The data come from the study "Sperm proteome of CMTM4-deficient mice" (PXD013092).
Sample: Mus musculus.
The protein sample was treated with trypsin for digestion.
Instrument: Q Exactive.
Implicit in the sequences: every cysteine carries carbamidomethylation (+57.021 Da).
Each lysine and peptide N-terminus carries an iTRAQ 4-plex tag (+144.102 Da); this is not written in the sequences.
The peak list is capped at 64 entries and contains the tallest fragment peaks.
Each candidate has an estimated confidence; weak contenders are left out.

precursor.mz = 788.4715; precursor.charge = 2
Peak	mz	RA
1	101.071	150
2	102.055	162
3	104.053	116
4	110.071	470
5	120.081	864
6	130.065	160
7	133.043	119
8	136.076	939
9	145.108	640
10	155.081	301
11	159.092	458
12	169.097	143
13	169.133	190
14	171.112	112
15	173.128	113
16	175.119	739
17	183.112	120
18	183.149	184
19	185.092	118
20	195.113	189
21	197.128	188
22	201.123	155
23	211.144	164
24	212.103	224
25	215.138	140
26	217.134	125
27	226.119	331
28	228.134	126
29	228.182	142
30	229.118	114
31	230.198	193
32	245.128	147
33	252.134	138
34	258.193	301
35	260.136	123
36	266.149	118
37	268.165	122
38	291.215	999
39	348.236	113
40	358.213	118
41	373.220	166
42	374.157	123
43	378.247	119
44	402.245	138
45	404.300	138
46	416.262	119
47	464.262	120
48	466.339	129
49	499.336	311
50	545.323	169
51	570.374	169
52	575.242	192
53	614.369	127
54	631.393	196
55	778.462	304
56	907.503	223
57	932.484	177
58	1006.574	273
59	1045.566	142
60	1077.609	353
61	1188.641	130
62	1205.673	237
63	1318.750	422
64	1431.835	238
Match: ILQAVEFPFLVR
Match confidence: 0.99
Precursor mass error: -1.4 ppm; Cleavages seen: 8 of 11; Source protein: cAMP-dependent protein kinase catalytic subunit beta (Prkacb, P68181); Residues: 95-106; Neutral mass: 1574.928 Da; Stretches of unproven order: P8-V11
Peak identities: [(175.119, "y1"), (631.393, "y5"), (778.462, "y6"), (907.503, "y7"), (1006.574, "y8"), (1077.609, "y9"), (1205.673, "y10"), (1318.750, "y11"), (258.193, "b1"), (499.336, "b3"), (570.374, "b4"), (614.369, "y5-NH3"), (1188.641, "y10-NH3"), (230.198, "a1"), (358.213, "int. PFL"), (101.071, "immonium Q"), (102.055, "immonium E"), (120.081, "immonium F"), (145.108, "intact tag")]